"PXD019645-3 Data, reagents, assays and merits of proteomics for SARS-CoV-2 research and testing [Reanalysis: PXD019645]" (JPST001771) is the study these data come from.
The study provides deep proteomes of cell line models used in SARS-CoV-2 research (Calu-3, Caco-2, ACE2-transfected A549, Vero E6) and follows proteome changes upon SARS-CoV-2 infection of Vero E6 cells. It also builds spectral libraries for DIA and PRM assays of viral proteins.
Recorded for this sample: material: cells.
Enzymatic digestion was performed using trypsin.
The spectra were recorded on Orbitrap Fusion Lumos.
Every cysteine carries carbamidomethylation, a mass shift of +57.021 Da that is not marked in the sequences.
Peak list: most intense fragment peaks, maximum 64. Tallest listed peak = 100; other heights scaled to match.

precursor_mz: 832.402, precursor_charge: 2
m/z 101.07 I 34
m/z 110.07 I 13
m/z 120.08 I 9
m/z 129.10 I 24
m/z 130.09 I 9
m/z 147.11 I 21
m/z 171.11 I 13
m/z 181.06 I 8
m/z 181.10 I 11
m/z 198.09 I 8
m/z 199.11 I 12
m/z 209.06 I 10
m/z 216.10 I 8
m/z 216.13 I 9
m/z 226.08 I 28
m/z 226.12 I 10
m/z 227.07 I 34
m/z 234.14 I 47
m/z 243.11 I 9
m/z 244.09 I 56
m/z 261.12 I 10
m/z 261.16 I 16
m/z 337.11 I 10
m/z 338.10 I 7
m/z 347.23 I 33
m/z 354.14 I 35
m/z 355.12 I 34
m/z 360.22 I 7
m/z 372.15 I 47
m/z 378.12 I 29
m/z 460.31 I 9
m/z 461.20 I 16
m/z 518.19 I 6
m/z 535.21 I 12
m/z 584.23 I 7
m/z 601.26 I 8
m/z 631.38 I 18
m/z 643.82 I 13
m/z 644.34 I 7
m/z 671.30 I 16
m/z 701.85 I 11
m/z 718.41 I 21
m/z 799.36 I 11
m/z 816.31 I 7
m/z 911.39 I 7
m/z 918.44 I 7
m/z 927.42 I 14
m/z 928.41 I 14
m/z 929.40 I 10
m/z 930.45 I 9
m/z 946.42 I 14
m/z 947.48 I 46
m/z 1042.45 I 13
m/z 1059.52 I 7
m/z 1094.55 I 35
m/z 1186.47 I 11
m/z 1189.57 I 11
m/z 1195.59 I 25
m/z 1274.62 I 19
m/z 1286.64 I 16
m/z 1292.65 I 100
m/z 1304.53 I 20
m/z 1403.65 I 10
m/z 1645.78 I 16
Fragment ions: 147.11 is y1, 234.14 is y2, 347.23 is y3, 460.31 is y4, 631.38 is y6, 718.41 is y7, 947.48 is y9, 1094.55 is y10, 1195.59 is y11, 1292.65 is y12, 244.09 is b2, 372.15 is b3, 129.10 is y1-H2O, 130.09 is y1-NH3, 216.13 is y2-H2O, 930.45 is y9-NH3, 1274.62 is y12-H2O, 701.85 is y13-H2O 2+, 226.08 is b2-H2O, 227.07 is b2-NH3, 354.14 is b3-H2O, 355.12 is b3-NH3, 1186.47 is b11-H2O, 101.07 is a1, 216.10 is a2, 171.11 is internal PT-CO, 181.10 is internal PT-H2O, 199.11 is internal PT, 226.12 is internal QP, 461.20 is internal PTFD, 120.08 is imm. F
Rank 1: QDQPTFDNSGNILSK
P(correct): 99%
Mods: none; Monoisotopic mass: 1662.7849 Da; Intensity explained: 68%; Bond coverage: 11 of 14; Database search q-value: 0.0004; Neutral mass: 1662.789 Da; Order taken from the database: Q1-D2, D7-N8, G10-N11